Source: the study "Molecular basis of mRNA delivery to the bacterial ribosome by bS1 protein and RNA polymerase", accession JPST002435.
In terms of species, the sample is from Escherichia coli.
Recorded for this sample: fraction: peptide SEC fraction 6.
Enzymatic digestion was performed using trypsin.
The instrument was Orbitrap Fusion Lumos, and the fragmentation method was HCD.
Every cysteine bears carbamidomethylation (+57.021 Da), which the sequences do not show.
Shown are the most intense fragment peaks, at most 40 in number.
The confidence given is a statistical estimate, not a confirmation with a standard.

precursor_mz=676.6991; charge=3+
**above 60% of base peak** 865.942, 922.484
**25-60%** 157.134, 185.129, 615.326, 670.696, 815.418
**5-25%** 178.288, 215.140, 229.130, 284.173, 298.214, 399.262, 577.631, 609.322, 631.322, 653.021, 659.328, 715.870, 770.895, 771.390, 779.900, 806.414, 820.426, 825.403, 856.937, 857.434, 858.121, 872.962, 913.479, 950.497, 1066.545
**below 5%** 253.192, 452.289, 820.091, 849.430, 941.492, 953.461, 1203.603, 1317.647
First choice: ALLTAQINHLQGHFAEHK (high, 99%)
Modifications: none; Precursor mass error: +2.6 ppm; Intensity explained: 89%; Cleavages seen: 14 of 17; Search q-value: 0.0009; Species: Escherichia coli; Precursor neutral mass: 2027.075 Da; Order not fixed by the main ion series: G12-H13, F14-E16
Matched peaks: {"284.173": "y2", "631.322": "y5", "825.403": "y7", "953.461": "y8", "1066.545": "y9", "1203.603": "y10", "1317.647": "y11", "659.328": "y11^2+", "715.870": "y12^2+", "779.900": "y13^2+", "815.418": "y14^2+", "865.942": "y15^2+", "577.631": "y15^3+", "922.484": "y16^2+", "615.326": "y16^3+", "653.021": "y17^3+", "185.129": "b2", "298.214": "b3", "399.262": "b4", "872.962": "b16^2+", "941.492": "b17^2+", "770.895": "y13-H2O^2+", "771.390": "y13-NH3^2+", "806.414": "y14-H2O^2+", "856.937": "y15-H2O^2+", "857.434": "y15-NH3^2+", "913.479": "y16-H2O^2+", "452.289": "b5-H2O", "157.134": "a2", "670.696": "precursor-H2O^3+", "215.140": "LT internal"}